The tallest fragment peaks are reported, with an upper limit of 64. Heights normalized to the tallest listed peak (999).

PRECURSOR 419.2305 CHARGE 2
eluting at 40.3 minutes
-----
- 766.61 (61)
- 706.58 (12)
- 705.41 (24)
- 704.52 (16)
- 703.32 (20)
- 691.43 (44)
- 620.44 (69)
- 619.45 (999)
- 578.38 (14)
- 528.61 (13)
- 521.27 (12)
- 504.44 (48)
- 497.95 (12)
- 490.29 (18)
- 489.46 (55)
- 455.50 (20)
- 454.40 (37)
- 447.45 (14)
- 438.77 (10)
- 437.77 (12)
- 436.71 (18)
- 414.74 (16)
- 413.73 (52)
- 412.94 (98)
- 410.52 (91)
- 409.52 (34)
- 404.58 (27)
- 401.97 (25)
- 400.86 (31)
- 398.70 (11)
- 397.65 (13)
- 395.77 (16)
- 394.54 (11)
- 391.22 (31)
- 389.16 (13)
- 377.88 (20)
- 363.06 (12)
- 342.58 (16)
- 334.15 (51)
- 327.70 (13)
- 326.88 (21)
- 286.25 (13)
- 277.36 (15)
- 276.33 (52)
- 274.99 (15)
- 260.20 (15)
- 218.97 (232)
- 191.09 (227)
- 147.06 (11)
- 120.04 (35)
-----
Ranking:
  AFDLMLK (prob. 99%)
Modifications: none; Formula: C39H64N8O10S; Monoisotopic mass: 836.4466 Da; Error: -0.2 ppm; Share of listed intensity explained: 69%; Measured neutral mass: 836.446 Da; Order not fixed by the main ion series: M5-L6
Assigned peaks: 120.04 = imm(F), 191.09 = a2, 218.97 = b2, 334.15 = b3, 391.22 = y3, 410.52 = parent-H2O++, 504.44 = y4, 619.45 = y5, 620.44 = y5 M+1, 691.43 = b6, 766.61 = y6

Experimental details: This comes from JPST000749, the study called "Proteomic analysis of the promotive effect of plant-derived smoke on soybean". Conditions of this sample: organism: Glycine max (soybean). Proteins were proteolysed with trypsin. The experiment used LTQ Orbitrap as its mass spectrometer. Low-resolution MS/MS; allow 0.5 m/z on fragment masses.